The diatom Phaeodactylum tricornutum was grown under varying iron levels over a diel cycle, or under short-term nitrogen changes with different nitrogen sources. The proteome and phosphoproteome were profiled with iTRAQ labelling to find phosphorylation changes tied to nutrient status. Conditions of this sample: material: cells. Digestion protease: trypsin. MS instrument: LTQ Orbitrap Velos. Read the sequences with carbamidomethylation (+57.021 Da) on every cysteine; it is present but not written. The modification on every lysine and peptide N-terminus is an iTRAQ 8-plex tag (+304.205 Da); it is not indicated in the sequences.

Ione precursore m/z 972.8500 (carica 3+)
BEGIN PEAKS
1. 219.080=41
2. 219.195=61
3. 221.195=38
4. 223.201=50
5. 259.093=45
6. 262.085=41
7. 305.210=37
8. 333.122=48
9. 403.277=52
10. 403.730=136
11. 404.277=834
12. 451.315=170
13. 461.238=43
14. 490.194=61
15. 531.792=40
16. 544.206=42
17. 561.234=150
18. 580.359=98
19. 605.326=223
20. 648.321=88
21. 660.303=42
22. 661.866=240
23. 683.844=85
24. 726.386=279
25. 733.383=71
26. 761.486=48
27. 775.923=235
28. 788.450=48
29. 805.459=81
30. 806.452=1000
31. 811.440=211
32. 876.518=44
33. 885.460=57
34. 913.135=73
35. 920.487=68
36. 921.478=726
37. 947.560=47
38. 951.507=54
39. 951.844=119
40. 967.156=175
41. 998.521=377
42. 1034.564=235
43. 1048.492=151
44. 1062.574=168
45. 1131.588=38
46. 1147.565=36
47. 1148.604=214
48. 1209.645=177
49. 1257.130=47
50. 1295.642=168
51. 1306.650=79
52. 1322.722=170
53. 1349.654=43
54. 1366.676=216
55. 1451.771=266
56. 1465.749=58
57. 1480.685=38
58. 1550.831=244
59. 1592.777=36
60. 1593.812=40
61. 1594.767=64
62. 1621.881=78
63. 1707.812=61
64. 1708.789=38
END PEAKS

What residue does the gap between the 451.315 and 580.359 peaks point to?
The gap amounts to 129.044; the matching residue is glutamate (E) at residue mass 129.043.

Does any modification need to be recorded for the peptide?
Yes. To be listed: oxidation on M13.

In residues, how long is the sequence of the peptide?
Residues: 20.

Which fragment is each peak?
{"451.315": "y1 +K", "580.359": "y2 +E", "806.452": "y4 +PE", "403.730": "y4++", "921.478": "y5 +D", "461.238": "y5++", "1034.564": "y6 +L", "1148.604": "y7 +N", "1295.642": "y8 +M(+15.99)", "648.321": "y8++", "1366.676": "y9 +A", "683.844": "y9++", "1465.749": "y10 +V", "733.383": "y10++", "1594.767": "y11 +E", "1257.130": "y19++", "404.277": "b1 +V", "761.486": "b4 +PFL", "876.518": "b5 +D", "947.560": "b6 +A", "1062.574": "b7 +D", "1209.645": "b8 +F", "1322.722": "b9 +L", "1451.771": "b10 +E", "1550.831": "b11 +V", "1621.881": "b12 +A", "788.450": "y4-H2O", "1131.588": "y7-NH3", "1349.654": "y9-NH3", "951.507": "precursor-CH4SO+++", "967.156": "precursor-NH3+++", "219.080": "internal AM(+15.99)", "259.093": "internal EE", "262.085": "internal M(+15.99)N", "333.122": "internal AM(+15.99)N", "490.194": "internal M(+15.99)NLD", "305.210": "whole tag", "951.844": "precursor-CH4SO+++ iso1"}

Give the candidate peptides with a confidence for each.
1) VPFLDADFLEVAM(+15.99)NLDPEEK - 99%

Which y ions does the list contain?
y1, y2, y4, y5, y6, y7, y8, y9, y10, y11 and y19.